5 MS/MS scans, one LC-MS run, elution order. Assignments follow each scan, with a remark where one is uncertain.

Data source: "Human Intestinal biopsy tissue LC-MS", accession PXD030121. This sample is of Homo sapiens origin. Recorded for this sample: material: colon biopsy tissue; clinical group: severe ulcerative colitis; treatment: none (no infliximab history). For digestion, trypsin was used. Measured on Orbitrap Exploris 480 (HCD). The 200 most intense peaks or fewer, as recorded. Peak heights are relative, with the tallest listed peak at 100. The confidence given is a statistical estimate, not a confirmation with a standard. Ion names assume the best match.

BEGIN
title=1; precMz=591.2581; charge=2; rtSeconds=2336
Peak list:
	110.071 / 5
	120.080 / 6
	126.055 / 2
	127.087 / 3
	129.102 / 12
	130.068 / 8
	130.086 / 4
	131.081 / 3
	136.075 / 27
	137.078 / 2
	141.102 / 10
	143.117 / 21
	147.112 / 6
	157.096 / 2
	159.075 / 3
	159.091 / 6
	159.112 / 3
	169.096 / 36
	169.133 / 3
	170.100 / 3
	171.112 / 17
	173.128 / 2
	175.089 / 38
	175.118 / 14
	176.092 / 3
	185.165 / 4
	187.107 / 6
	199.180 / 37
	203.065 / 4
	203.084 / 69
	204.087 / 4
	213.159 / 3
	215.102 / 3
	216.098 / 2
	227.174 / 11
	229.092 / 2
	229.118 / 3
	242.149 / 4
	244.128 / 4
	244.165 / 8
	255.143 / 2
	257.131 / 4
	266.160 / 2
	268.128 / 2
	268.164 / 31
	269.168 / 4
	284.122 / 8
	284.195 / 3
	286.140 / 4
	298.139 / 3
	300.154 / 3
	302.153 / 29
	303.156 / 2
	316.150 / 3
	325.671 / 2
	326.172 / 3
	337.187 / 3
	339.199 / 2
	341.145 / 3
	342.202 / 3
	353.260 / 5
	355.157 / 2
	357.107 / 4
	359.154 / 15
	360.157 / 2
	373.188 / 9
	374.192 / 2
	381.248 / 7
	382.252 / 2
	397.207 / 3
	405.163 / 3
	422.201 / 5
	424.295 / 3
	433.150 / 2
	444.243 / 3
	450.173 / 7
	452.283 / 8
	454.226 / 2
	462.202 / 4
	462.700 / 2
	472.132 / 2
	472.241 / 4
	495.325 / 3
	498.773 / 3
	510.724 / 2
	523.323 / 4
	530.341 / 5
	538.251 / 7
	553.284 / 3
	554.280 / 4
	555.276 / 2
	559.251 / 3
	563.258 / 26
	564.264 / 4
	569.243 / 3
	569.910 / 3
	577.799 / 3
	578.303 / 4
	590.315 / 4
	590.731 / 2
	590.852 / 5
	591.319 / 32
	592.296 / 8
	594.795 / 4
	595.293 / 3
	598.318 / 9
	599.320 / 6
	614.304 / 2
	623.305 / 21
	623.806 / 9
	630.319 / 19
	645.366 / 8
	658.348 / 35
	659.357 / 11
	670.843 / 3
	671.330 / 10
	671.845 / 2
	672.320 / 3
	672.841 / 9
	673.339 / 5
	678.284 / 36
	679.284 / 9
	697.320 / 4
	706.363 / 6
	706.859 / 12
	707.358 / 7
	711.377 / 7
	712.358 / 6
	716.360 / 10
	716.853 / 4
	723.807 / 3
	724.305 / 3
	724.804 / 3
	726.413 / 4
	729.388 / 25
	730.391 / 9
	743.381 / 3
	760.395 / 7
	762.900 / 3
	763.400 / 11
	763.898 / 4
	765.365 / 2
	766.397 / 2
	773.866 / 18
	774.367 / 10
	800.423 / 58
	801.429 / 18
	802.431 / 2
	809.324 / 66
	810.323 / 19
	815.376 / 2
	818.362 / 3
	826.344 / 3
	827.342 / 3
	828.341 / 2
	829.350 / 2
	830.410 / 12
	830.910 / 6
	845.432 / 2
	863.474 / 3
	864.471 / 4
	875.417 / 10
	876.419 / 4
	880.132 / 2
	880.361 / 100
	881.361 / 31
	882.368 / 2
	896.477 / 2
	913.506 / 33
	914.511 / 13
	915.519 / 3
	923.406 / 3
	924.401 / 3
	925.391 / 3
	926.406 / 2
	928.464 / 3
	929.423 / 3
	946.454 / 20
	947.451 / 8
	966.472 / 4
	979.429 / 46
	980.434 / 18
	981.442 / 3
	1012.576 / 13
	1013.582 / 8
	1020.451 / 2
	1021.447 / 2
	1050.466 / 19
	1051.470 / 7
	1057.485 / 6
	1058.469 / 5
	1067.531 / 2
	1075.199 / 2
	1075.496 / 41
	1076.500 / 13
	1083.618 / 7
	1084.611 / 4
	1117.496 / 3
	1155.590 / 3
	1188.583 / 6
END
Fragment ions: y(1) +R = 175.118; y(3) +C[+57.0215]D = 450.173; y(4) +L = 563.258; y(5) +D = 678.284; y(6) +M = 809.324; y(6)^2+ = 405.163; y(7) +A = 880.361; y(8) +V = 979.429; y(9) +A = 1050.466; b(2) +MA = 203.084; b(3) +V = 302.153; b(4) +A = 373.188; y(3)-NH3 = 433.150; a(2) = 175.089; int. AVA = 242.149; int. MDL = 360.157; a(2) isotope = 176.092; b(2) isotope = 204.087; b(3) isotope = 303.156; b(4) isotope = 374.192; y(4) isotope = 564.264; y(5) isotope = 679.284; y(6) isotope = 810.323; y(7) isotope = 881.361; y(7) 2nd isotope = 882.368; y(8) isotope = 980.434; y(8) 2nd isotope = 981.442; y(9) isotope = 1051.470
Likeliest peptide: MAVAMDLC[+57.0215]DR
How sure: confident, 99%

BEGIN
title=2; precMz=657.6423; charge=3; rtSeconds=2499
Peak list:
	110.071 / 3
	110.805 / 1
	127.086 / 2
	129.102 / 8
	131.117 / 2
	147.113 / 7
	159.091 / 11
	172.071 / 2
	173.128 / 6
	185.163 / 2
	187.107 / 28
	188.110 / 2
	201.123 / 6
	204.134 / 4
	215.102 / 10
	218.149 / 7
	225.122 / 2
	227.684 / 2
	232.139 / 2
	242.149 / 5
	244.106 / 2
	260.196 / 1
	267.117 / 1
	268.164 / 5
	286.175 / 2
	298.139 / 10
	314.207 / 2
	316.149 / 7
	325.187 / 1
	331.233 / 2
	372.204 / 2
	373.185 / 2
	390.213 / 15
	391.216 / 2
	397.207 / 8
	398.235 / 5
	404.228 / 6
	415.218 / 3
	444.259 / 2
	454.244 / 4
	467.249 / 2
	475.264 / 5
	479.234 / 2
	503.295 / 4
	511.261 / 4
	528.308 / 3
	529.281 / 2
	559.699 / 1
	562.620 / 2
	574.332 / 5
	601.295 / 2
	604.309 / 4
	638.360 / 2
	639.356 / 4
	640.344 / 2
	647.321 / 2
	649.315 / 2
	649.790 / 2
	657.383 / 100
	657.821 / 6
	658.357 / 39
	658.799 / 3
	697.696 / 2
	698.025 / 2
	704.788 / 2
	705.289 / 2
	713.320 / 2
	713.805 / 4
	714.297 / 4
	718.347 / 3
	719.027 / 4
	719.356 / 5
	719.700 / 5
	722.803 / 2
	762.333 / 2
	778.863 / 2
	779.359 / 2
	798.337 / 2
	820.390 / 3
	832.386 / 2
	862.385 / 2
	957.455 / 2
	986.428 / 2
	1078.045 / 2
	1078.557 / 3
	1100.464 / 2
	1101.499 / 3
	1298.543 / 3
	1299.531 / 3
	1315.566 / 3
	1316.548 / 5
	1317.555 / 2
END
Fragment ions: y(1) +K = 147.113; y(2) +A = 218.149; y(3) +W = 404.228; y(4) +A = 475.264; y(5) +E = 604.309; y(6) +N = 718.347; y(7) +N = 832.386; y(10) +D[-18.0106]GN = 1100.464; y(12) +NT = 1315.566; y(14)^2+ +LQ = 778.863; b(2) +DV = 215.102; b(3) +T = 316.149; b(4) +V = 415.218; b(5) +L = 528.308; y(1)-H2O = 129.102; y(2)-NH3 = 201.123; y(9)-NH3 = 986.428; y(12)-NH3 = 1298.543; y(13)-H2O^2+ = 713.320; y(13)-NH3^2+ = 713.805; b(3)-H2O = 298.139; b(4)-H2O = 397.207; b(6)-H2O = 638.360; a(2) = 187.107; int. GN = 172.071; int. LQ = 242.149; int. TVL = 314.207; imm W = 159.091; a(2) isotope = 188.110; y(14)^2+ isotope = 779.359
Likeliest peptide: DVTVLQNTD[-18.0106]GNNNEAWAK
How sure: likely, 65%
Alternatives: DVTVLQNT[-18.0106]DGNNNEAWAK (unlikely, 25%)
Positional isomers that this scan does not fully resolve.

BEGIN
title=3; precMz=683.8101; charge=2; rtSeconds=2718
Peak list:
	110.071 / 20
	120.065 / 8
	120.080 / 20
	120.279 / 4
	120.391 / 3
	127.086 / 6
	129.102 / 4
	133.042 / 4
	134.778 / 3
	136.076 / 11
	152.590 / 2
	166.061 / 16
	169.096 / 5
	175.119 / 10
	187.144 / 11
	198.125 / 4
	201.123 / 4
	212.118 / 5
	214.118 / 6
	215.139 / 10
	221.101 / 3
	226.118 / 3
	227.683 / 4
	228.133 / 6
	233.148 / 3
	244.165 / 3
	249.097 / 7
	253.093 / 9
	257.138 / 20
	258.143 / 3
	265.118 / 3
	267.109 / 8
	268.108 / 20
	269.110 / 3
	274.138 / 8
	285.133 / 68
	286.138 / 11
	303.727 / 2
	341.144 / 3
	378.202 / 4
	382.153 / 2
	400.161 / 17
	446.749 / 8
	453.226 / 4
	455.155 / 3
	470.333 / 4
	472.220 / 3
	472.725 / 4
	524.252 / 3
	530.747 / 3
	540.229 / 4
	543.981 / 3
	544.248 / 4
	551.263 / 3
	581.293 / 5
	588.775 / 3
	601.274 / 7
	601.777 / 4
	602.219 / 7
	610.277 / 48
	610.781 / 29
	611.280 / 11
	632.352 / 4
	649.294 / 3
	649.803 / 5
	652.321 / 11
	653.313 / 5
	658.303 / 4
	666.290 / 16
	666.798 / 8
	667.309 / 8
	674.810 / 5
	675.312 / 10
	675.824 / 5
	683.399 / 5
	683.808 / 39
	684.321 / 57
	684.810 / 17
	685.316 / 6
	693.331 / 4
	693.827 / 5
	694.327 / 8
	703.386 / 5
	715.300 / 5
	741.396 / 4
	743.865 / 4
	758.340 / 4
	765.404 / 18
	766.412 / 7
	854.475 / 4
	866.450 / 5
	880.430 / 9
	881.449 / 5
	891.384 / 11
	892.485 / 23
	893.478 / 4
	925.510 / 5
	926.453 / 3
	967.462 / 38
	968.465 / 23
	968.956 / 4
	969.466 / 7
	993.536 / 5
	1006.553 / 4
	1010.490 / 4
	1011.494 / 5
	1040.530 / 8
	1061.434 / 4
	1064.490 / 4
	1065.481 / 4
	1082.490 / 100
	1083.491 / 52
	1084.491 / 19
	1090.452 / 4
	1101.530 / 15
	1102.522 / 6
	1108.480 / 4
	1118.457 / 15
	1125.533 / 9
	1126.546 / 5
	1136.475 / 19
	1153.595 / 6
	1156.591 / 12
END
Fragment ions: y(1) +R = 175.119; y(3) +FM = 453.226; y(5) +AQ = 652.321; y(6) +L = 765.404; y(7) +D = 880.430; y(8) +S = 967.462; y(9) +D = 1082.490; y(10)^2+ +H = 610.277; b(2) +FH = 285.133; b(3) +D = 400.161; b(5) +SD = 602.219; b(6) +L = 715.300; y(10)-H2O^2+ = 601.274; b(3)-H2O = 382.153; a(2) = 257.138; precursor-H2O^2+ = 674.810; precursor^2+ = 683.808; int. HD = 253.093; imm H = 110.071; imm F = 120.080; a(2) isotope = 258.143; b(2) isotope = 286.138; y(10)-H2O^2+ isotope = 601.777; y(10)^2+ isotope = 610.781; y(10)^2+ 2nd isotope = 611.280; y(6) isotope = 766.412; y(8) isotope = 968.465; y(8) 2nd isotope = 969.466; y(9) isotope = 1083.491; y(9) 2nd isotope = 1084.491
Likeliest peptide: FHDSDLAQFMR
How sure: confident, 99%

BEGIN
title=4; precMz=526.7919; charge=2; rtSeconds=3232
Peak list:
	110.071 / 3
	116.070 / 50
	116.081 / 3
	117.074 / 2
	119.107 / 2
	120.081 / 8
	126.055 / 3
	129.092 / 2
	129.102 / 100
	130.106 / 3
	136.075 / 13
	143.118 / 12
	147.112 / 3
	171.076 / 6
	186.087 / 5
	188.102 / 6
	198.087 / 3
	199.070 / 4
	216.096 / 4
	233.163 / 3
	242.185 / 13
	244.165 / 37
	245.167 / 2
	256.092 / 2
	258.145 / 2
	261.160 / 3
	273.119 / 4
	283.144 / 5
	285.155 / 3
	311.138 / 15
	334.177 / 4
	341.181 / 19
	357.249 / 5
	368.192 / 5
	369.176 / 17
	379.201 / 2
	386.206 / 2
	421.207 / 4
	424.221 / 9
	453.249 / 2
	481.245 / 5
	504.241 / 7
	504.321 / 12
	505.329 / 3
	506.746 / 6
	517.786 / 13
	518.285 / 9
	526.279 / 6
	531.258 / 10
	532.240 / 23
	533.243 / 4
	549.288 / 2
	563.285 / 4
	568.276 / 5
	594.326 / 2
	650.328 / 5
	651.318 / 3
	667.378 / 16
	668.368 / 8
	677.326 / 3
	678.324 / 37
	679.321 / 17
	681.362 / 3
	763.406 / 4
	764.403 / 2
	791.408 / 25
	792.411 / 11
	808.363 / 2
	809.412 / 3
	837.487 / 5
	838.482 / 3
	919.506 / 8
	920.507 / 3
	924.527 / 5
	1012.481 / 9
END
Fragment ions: y(1) +P = 116.070; y(2) +K = 244.165; y(3) +I = 357.249; y(4) +F = 504.321; y(5) +Y = 667.378; y(7) +GL = 837.487; y(8) +S = 924.527; b(2) +QS = 216.096; b(3) +G = 273.119; b(4) +L = 386.206; b(7) +YFI = 809.412; b(2)-H2O = 198.087; b(2)-NH3 = 199.070; b(3)-NH3 = 256.092; b(4)-H2O = 368.192; b(4)-NH3 = 369.176; b(5)-H2O = 531.258; b(5)-NH3 = 532.240; b(6)-H2O = 678.324; b(7)-H2O = 791.408; b(8)-H2O = 919.506; a(2) = 188.102; precursor-H2O^2+ = 517.786; int. FI-CO = 233.163; int. IK = 242.185; int. SGL = 258.145; int. FI = 261.160; int. YF-CO = 283.144; int. YF = 311.138; int. GLY = 334.177; int. SGLY = 421.207; int. LYF = 424.221; int. GLYF = 481.245; imm F = 120.081; imm Y = 136.075; y(1) isotope = 117.074; y(2) isotope = 245.167; y(4) isotope = 505.329; precursor-H2O^2+ isotope = 518.285; b(5)-NH3 isotope = 533.243; b(6)-H2O isotope = 679.321; b(7)-H2O isotope = 792.411; b(8)-H2O isotope = 920.507
Likeliest peptide: QSGLYFIKP
How sure: confident, 99%

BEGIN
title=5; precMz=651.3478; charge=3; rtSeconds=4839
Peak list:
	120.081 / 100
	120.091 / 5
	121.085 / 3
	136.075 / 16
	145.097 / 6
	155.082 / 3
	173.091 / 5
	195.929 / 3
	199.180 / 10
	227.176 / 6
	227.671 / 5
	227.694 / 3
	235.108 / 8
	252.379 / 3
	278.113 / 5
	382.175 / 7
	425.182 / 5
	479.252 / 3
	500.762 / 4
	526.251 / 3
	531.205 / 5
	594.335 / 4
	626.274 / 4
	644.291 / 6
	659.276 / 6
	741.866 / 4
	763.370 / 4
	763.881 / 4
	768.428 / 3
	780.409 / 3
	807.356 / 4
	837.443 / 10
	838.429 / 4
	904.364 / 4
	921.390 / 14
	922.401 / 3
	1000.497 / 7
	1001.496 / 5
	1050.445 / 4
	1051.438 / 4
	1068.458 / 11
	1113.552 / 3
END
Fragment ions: y(4) = 594.335; y(5) +W = 780.409; y(6) +G = 837.443; y(7) +Y = 1000.497; y(7)^2+ = 500.762; y(12)^2+ = 763.370; b(2) +II = 227.176; b(7) = 768.428; a(2) = 199.180; int. PEDAL = 526.251; imm F = 120.081; imm Y = 136.075; imm F isotope = 121.085; y(7) isotope = 1001.496
Likeliest peptide: IIVTPEDALYGWK[+43.0058]FTR
How sure: unlikely, 35%